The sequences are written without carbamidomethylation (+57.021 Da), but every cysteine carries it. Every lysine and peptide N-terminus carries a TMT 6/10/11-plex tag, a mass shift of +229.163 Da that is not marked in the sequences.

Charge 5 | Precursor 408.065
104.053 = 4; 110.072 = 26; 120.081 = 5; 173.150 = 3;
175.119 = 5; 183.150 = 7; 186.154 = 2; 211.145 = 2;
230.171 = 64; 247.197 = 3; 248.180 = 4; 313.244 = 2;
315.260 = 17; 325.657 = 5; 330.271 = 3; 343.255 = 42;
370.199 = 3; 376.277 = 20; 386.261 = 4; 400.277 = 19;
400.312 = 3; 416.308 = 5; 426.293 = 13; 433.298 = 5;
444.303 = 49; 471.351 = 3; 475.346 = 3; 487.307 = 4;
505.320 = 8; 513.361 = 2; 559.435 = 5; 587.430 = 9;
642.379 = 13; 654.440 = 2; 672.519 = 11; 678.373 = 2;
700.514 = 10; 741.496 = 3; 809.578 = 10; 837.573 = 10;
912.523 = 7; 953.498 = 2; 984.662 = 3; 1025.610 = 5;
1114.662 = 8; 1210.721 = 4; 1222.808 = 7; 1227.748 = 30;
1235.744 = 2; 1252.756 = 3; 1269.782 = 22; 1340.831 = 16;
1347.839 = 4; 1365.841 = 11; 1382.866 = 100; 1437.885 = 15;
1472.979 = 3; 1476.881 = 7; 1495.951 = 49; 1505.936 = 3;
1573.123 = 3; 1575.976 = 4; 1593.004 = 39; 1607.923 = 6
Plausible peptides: {"LTPILKNRHEK": "99%"}
PTMs: only the fixed ones; Elemental formula: C84[13C]12H165N22[15N]3O22; Matched intensity: 68%; Backbone bonds with an ion: 9 of 10; From protein: Splicing factor 3B subunit 1 (SF3B1, O75533); Position in protein: 1020-1030; Organism: Homo sapiens; Observed mass: 2035.289 Da; Order not shown by the fragments: N7-R8
Labelled peaks: 110.072 (imm(H)) | 183.150 (int. PI-CO) | 211.145 (int. PI) | 230.171 (tag ion) | 315.260 (a1) | 343.255 (b1) | 376.277 (y1) | 416.308 (a2) | 426.293 (b2-H2O) | 444.303 (b2) | 471.351 (int. LK) | 487.307 (y2-H2O) | 505.320 (y2) | 513.361 (a3) | 642.379 (y3) | 654.440 (b4) | 741.496 (int. LKNR) | 912.523 (y5) | 1252.756 (y6-NH3) | 1269.782 (y6) | 1365.841 (y7-NH3) | 1382.866 (y7) | 1495.951 (y8) | 1575.976 (y9-NH3) | 1593.004 (y9)

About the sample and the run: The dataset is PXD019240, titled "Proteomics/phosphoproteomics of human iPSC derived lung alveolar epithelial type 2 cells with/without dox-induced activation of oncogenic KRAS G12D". The sample was prepared from Homo sapiens. Proteins were subjected to digestion with trypsin. Mass spectrometer: Q Exactive HF-X. The software merged each recognised isotope cluster into one peak at charge 1.